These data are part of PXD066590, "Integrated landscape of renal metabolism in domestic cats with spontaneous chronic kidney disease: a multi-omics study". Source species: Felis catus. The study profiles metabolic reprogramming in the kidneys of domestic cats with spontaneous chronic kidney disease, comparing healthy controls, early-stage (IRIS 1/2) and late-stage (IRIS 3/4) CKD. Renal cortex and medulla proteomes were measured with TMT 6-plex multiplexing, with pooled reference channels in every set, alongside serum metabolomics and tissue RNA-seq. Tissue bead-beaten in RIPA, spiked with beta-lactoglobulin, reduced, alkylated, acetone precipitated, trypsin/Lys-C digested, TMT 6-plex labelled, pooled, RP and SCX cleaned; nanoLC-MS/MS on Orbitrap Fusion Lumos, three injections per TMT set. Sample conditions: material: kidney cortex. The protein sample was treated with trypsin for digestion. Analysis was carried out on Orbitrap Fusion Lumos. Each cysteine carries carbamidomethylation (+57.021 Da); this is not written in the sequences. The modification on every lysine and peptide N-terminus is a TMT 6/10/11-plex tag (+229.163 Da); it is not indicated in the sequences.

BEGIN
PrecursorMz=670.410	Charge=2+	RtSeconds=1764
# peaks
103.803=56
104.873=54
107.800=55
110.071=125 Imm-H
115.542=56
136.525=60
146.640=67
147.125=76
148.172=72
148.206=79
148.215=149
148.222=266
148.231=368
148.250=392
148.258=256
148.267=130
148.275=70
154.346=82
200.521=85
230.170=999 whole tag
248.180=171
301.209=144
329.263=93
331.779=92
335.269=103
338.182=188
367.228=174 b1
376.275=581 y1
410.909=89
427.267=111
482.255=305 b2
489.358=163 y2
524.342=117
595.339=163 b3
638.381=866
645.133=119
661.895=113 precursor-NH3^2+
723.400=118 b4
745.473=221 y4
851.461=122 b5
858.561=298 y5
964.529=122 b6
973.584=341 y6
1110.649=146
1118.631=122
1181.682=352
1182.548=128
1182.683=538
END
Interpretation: HDLQQLK [secure]
Elemental formula: C54[13C]8H104N14[15N]2O16
Explained intensity: 40%
Bond coverage: 6 of 6
From protein: Family with sequence similarity 114 member A2 (FAM114A2, A0ABI7X1I5)
Neutral mass: 1338.805 Da
Order not fixed by the main ion series: none